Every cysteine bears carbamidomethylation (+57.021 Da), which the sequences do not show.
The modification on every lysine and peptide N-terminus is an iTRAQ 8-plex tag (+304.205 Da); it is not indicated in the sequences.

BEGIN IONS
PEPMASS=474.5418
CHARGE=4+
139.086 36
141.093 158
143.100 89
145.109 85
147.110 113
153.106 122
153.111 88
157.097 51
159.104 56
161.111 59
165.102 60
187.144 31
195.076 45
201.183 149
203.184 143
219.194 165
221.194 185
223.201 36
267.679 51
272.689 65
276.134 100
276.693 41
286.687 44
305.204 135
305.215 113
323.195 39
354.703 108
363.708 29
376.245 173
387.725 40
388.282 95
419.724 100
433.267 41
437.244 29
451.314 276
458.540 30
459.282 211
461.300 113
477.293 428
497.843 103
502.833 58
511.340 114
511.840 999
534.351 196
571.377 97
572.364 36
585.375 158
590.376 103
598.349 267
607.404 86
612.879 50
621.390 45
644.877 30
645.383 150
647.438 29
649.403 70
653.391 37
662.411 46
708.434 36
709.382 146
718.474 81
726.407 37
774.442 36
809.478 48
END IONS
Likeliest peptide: ATIKFQM(+15.99)K
Probability: 99%
Elemental formula: C65[13C]21H147N20[15N]3O21S | Bonds covered: 7 of 7 | Neutral mass: 1894.138 Da
Matched peaks: 276.13 -> int FQ, 305.22 -> cleaved tag, 363.71 -> y3^2, 376.25 -> b1, 437.24 -> y4^2, 451.31 -> y1, 458.54 -> precursor-64^4, 459.28 -> b2-18, 477.29 -> b2, 502.83 -> b4-18^2, 511.84 -> b4^2, 534.35 -> y2-64, 572.36 -> b3-18, 585.38 -> b5^2, 590.38 -> b3, 598.35 -> y2, 621.39 -> y5-64^2, 644.88 -> y5-17^2, 647.44 -> int TIK, 649.40 -> b6^2, 653.39 -> y5^2, 662.41 -> y3-64, 708.43 -> int KFQ, 709.38 -> y3-17, 726.41 -> y3, 809.48 -> y4-64

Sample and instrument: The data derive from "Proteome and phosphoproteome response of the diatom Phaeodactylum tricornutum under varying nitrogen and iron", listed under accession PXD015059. Source species: Phaeodactylum tricornutum. Recorded for this sample: material: cells; fraction: fraction 3. Instrument = LTQ Orbitrap Velos.